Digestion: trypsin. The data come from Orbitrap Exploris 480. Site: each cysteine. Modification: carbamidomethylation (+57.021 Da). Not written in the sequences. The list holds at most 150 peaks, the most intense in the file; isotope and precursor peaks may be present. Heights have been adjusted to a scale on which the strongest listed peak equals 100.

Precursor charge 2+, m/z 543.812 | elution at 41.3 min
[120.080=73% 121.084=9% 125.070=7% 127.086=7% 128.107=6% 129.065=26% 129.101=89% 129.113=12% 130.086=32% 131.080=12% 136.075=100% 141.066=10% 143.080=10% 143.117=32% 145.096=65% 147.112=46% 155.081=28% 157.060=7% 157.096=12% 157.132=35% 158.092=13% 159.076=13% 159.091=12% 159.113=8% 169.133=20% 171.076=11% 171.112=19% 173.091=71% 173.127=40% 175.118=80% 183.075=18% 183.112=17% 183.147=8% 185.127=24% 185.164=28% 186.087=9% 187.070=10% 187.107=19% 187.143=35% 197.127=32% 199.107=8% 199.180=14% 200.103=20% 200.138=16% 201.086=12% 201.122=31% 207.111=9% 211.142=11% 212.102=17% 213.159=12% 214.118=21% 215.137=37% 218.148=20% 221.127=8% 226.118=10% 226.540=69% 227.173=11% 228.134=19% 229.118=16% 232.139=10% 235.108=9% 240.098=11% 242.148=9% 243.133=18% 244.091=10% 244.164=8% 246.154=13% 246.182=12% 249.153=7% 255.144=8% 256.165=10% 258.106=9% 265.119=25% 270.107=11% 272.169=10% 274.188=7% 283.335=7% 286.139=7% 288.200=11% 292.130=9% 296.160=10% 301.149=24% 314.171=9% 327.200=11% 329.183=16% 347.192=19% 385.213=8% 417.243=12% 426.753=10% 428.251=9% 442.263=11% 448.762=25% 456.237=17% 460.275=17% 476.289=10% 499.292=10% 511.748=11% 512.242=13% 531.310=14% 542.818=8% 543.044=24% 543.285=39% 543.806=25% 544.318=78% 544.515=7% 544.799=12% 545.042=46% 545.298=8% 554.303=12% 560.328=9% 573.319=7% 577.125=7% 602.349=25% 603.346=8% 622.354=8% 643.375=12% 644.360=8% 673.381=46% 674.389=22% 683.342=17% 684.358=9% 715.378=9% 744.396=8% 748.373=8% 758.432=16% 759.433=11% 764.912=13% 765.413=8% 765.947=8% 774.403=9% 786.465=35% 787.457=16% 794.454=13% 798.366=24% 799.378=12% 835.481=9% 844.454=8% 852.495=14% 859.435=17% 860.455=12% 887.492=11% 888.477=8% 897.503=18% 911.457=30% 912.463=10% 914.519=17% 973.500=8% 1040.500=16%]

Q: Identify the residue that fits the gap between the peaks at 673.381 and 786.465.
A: The difference is 113.084, which corresponds to leucine or isoleucine (L/I), residue mass 113.084.

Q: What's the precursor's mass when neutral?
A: In daltons, 1085.609, from (m/z − 1.00728) × 2.

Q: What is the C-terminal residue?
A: Lysine, K.

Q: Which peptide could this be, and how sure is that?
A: TAQLAAALEAK (prob. 99%)

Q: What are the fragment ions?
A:
- y1-H2O+, 129.101
- y1-NH3+, 130.086
- a2+, 145.096
- y1+, 147.112
- b2-H2O+, 155.081
- b2+, 173.091
- y2-H2O+, 200.138
- y2-NH3+, 201.122
- AAA internal, 214.118
- y2+, 218.148
- LAA internal, 256.165
- ALE-H2O internal, 296.160
- b3+, 301.149
- ALE internal, 314.171
- LAAA internal, 327.200
- y3-H2O+, 329.183
- y3+, 347.192
- y4-H2O+, 442.263
- y9-H2O++, 448.762
- y4+, 460.275
- y5+, 531.310
- precursor++, 543.806
- y6+, 602.349
- y6+ M+1, 603.346
- y7+, 673.381
- y7+ M+1, 674.389
- y8+, 786.465
- y9-NH3+, 897.503
- y9+, 914.519

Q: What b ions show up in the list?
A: b2 and b3.

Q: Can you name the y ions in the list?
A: y1, y2, y3, y4, y5, y6, y7, y8 and y9.

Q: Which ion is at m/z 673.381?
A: The peak at m/z 673.381 is assigned to y7+, which represents the last 7 residues (AAALEAK), charge 1+.

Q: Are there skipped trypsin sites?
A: There are none.